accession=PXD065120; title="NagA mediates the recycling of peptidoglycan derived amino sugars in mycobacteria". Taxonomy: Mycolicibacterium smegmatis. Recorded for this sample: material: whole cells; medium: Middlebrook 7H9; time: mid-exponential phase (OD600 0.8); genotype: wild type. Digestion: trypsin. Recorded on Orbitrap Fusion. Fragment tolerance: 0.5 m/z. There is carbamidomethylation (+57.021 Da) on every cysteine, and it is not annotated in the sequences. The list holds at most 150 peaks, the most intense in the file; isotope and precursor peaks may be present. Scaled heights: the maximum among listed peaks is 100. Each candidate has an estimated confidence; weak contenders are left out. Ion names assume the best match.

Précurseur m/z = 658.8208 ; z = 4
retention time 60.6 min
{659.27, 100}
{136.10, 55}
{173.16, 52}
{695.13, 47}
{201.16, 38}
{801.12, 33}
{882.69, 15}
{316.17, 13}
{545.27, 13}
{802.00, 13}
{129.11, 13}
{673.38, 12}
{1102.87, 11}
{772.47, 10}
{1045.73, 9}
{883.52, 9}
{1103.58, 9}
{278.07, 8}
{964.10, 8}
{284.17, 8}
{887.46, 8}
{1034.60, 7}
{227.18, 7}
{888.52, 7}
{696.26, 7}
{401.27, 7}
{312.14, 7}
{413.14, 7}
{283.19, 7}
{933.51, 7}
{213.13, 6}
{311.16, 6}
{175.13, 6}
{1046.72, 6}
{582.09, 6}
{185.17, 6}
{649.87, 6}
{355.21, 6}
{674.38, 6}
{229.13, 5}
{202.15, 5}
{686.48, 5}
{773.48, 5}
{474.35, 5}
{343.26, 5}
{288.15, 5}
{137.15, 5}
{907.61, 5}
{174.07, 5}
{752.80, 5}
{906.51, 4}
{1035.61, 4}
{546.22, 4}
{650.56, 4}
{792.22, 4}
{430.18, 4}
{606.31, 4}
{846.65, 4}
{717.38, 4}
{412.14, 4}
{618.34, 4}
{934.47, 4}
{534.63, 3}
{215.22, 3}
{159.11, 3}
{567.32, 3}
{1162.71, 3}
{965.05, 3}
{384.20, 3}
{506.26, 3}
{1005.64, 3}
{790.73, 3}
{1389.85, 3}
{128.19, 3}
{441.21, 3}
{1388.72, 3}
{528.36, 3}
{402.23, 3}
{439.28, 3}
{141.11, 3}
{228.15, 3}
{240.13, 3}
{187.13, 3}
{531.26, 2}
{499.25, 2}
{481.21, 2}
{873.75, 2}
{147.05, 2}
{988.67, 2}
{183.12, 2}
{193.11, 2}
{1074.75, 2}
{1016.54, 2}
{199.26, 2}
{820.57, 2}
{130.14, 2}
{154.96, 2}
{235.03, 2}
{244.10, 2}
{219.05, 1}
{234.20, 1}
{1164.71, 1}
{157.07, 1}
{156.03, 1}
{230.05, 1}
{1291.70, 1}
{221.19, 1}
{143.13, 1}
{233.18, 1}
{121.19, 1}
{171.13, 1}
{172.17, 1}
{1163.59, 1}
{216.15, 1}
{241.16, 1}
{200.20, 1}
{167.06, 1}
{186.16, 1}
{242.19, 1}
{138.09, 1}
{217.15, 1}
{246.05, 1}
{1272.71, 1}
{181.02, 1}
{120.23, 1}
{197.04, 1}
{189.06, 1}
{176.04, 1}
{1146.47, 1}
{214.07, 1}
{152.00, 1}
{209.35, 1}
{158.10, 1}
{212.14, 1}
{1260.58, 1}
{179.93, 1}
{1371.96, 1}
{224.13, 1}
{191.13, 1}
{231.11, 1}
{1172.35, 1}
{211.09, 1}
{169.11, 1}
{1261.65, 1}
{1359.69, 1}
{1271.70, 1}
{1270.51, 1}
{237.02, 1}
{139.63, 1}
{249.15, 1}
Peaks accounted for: y1 147.05; y2 234.20; y5 618.34; y6 717.38; y7 846.65; y8 933.51; y9 1034.60; y10 1162.71; y10(2+) 582.09; y11 1291.70; y12 1388.72; y12(2+) 695.13; y13(2+) 752.80; y14(2+) 801.12; y15(2+) 882.69; y16(2+) 964.10; y17(2+) 1045.73; y19(2+) 1102.87; b2 201.16; b3 316.17; y1-H2O 129.11; y9-H2O 1016.54; b2-H2O 183.12; a2 173.16; a3 288.15; a4 401.27; Y immonium 136.10; y8 13C 934.47; y9 13C 1035.61; y10 13C 1163.59; y12 13C 1389.85
Interpretation: TVDIGGYYYPDPEKTSEVMRPSK
Conf.: 0.99
PTMs: none
Chemical formula: C117H178N28O39S
Theoretical neutral mass: 2631.2527 Da
Mass error: +0.5 ppm
Bonds covered: 18 of 22
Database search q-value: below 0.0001
Residues whose order the peaks leave open: T1-V2, M19-P21